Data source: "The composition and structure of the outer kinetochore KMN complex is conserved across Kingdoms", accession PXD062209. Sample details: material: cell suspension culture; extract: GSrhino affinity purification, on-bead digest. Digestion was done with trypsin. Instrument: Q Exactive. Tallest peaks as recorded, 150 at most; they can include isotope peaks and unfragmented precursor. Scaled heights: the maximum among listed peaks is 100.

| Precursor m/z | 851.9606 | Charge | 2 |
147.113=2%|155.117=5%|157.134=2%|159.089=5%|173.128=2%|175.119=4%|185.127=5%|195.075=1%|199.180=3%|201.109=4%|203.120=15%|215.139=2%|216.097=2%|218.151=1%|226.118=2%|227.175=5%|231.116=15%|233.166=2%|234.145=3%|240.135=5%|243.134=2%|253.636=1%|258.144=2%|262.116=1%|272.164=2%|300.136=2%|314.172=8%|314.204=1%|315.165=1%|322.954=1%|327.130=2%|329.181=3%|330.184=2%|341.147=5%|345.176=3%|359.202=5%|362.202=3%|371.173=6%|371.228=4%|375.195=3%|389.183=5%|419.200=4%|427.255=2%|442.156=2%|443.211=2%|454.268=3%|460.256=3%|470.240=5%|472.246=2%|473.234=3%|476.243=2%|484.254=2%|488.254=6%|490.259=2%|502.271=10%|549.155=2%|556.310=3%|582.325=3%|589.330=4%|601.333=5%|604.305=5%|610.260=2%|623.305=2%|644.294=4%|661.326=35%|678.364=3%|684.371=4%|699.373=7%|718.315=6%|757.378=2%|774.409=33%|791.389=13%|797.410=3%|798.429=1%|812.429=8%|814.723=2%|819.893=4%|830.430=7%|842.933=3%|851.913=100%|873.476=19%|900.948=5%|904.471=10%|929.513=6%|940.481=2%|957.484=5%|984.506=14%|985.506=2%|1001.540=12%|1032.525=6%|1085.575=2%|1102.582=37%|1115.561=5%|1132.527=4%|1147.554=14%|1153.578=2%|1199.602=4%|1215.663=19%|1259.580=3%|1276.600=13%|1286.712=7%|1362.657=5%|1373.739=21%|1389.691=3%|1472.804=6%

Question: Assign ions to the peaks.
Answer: y1 at 147.113 | y2 at 234.145 | y3 at 362.202 | y4 at 490.259 | y5 at 604.305 | y6 at 661.326 | y7 at 774.409 | y8 at 873.476 | y9 at 1001.540 | y10 at 1102.582 | y11 at 1215.663 | y12 at 1286.712 | y13 at 1373.739 | y14 at 1472.804 | b2 at 231.116 | b5 at 488.254 | b6 at 601.333 | b9 at 929.513 | y3-17 at 345.176 | y4-18 at 472.246 | y4-17 at 473.234 | y6-17 at 644.294 | y7-17 at 757.378 | y9-17 at 984.506 | y13-18(2+) at 678.364 | b5-18 at 470.240 | b7-18 at 684.371 | b8-18 at 812.429 | a2 at 203.120 | a5 at 460.256 | internal AL-28 at 157.134 | internal AL at 185.127 | internal LT at 215.139 | internal QS at 216.097 | internal VSA-18 at 240.135 | internal VSA at 258.144 | internal TQV at 329.181 | internal VSAL at 371.228 | internal MVSA at 389.183 | y9-17 13C at 985.506

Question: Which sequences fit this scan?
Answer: VMVSALTQVIGNQQSK (prob. 99%)

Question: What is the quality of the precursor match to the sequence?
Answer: Theoretical m/z 851.9615; mass error -1.0 ppm.